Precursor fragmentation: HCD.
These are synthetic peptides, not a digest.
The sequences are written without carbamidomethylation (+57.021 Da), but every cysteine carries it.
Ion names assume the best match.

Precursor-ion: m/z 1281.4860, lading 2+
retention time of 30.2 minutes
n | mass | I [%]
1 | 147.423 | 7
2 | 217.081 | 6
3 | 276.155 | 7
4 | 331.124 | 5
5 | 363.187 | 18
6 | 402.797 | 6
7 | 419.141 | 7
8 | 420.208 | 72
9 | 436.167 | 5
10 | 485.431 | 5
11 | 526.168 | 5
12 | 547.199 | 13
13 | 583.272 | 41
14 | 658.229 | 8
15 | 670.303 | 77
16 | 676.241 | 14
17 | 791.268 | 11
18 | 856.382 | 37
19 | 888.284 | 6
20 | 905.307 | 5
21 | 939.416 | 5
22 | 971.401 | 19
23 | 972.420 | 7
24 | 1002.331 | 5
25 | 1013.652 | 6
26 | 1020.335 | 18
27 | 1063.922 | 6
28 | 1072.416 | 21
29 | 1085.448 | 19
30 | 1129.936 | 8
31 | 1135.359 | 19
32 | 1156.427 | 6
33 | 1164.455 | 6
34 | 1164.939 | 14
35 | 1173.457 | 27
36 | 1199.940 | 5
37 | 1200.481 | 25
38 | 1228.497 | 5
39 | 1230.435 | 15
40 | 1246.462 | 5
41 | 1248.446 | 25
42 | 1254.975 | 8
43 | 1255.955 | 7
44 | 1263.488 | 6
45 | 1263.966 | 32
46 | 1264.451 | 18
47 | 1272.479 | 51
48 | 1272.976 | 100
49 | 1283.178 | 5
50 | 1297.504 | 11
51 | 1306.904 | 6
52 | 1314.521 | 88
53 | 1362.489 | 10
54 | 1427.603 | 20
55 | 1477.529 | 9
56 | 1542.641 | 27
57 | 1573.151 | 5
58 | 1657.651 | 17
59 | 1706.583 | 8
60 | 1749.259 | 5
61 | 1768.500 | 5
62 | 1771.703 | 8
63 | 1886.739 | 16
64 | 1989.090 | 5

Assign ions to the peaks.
{"276.155": "y2", "363.187": "y3", "420.208": "y4", "583.272": "y5", "670.303": "y6", "856.382": "y7", "971.401": "y8", "1085.448": "y9", "1200.481": "y10", "1314.521": "y11", "1427.603": "y12", "1542.641": "y13", "1657.651": "y14", "1771.703": "y15", "1886.739": "y16", "1072.416": "y18(2+)", "1129.936": "y19(2+)", "1173.457": "y20(2+)", "217.081": "b2", "419.141": "b4", "547.199": "b5", "676.241": "b6", "791.268": "b7", "905.307": "b8", "1020.335": "b9", "1135.359": "b10", "1248.446": "b11", "1362.489": "b12", "1477.529": "b13", "1706.583": "b15", "1297.504": "y11-NH3", "1164.455": "y20-H2O(2+)", "1164.939": "y20-NH3(2+)", "658.229": "b6-H2O", "888.284": "b8-NH3", "1002.331": "b9-H2O", "1230.435": "b11-H2O", "1272.479": "p-H2O(2+)", "1272.976": "p-NH3(2+)", "331.124": "internal SDQ"}

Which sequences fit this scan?
SESDQEDNDDINDNDWSYGSEK (0.99)

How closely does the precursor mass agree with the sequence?
The m/z calculates to 1281.4866, so the error is -0.5 ppm.

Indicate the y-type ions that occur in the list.
y2, y3, y4, y5, y6, y7, y8, y9, y10, y11, y12, y13, y14, y15, y16, y18, y19 and y20.

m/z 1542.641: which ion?
What appears at m/z 1542.641 is y13, namely the last 13 residues (DINDNDWSYGSEK), charge 1+.